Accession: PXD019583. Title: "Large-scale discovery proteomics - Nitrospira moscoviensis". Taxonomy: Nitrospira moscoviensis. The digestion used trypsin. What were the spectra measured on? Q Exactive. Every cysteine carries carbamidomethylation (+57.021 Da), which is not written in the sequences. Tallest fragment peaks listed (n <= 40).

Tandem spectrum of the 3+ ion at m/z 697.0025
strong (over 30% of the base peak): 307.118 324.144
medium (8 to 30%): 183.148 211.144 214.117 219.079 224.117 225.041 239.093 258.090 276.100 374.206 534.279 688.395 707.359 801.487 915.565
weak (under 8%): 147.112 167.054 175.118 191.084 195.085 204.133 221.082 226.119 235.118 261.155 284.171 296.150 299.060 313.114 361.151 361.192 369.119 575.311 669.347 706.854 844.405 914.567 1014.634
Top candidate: MSGLGGQGAVTAAHVM(+15.99)AMAANK
Match confidence: moderate
Not ruled out: MSGLGGQGAVTAAHVMAM(+15.99)AANK (very weak)
Protein's organism: Nitrospira moscoviensis
Measured neutral mass: 2087.986 Da
Peaks accounted for (top candidate): 147.112: y1; 261.155: y2; 534.279: y5; 219.079: b2; 276.100: b3; 258.090: b3-H2O; 191.084: a2